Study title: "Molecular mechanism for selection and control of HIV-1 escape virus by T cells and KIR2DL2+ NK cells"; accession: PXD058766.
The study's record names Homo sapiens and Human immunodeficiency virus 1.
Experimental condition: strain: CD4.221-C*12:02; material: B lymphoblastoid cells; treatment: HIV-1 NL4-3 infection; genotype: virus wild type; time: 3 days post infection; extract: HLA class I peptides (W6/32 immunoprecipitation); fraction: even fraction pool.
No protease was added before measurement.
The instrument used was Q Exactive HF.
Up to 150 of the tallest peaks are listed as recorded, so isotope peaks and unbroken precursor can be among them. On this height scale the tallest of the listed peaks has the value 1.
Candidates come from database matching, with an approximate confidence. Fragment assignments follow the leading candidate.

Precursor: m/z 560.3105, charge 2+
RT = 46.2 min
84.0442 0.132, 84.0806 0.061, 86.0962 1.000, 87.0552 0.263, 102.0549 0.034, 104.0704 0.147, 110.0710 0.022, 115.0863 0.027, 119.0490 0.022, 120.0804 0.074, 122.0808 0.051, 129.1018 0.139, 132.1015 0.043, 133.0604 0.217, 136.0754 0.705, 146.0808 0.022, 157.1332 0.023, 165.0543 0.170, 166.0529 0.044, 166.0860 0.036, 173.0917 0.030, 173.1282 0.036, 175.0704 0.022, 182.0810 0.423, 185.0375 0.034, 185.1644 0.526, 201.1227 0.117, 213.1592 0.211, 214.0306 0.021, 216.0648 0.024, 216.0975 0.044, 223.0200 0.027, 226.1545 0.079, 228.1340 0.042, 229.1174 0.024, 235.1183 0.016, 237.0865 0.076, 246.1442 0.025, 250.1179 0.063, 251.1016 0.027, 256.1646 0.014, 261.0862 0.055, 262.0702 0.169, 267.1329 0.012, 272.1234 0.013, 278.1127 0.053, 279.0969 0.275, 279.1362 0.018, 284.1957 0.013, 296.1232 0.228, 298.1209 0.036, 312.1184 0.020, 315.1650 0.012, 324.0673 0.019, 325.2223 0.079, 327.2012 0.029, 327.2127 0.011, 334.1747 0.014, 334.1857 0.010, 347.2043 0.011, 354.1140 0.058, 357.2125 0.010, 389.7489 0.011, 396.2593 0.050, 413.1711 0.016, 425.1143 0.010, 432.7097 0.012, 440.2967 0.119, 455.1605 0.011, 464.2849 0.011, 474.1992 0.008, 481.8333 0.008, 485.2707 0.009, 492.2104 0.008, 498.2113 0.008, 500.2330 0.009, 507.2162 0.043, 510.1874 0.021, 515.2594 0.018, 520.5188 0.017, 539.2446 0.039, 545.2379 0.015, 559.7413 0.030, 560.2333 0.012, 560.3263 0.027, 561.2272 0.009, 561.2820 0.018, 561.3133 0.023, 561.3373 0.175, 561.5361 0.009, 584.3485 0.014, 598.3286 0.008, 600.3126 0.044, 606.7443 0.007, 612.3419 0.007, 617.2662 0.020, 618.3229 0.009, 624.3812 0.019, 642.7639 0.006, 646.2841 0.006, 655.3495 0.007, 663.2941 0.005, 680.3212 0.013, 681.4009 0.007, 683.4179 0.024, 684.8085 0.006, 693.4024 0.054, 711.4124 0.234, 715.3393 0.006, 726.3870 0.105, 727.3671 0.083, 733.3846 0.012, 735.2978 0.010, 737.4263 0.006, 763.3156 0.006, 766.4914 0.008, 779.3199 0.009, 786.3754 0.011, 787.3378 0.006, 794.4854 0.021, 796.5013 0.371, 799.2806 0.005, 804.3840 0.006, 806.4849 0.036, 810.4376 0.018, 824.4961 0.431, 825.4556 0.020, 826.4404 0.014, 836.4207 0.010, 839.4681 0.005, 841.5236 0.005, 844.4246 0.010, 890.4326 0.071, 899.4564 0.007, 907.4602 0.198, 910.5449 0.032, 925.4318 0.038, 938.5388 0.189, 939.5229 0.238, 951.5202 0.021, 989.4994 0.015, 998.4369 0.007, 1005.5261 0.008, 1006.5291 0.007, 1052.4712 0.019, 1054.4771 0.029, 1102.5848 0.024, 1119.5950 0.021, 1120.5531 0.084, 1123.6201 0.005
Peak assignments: y1 +Y 182.0810, y2 +N 296.1232, y6 680.3212, y7 +R 836.4207, y8 +A 907.4602, b2 +LV 213.1592, b3 +A 284.1957, b4 +R 440.2967, b6 +PS 624.3812, b7 +S 711.4124, b8 +I 824.4961, b9 +N 938.5388, y2-H2O 278.1127, y2-NH3 279.0969, y6-NH3 663.2941, y8-NH3 890.4326, y9-NH3 989.4994, b7-H2O 693.4024, b7-H2O(2+) 347.2043, b8-H2O 806.4849, a2 185.1644, a7 683.4179, a8 796.5013, a9 910.5449, internal SI-CO 173.1282, internal SS 175.0704, internal SI 201.1227, internal IN 228.1340, internal PSS 272.1234, internal SIN 315.1650, internal VAR 327.2127, imm. L/I 86.0962, imm. N 87.0552, imm. Y 136.0754
Possible sequences:
  LVARPSSINY, probability 0.99
Error: -1.7 ppm
Bond coverage: 7 of 9
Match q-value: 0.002
Protein match: Syntenin-1 (SDCBP, O00560)
Protein positions: 82-91
Stretches of unproven order: L1-V2, P5-S6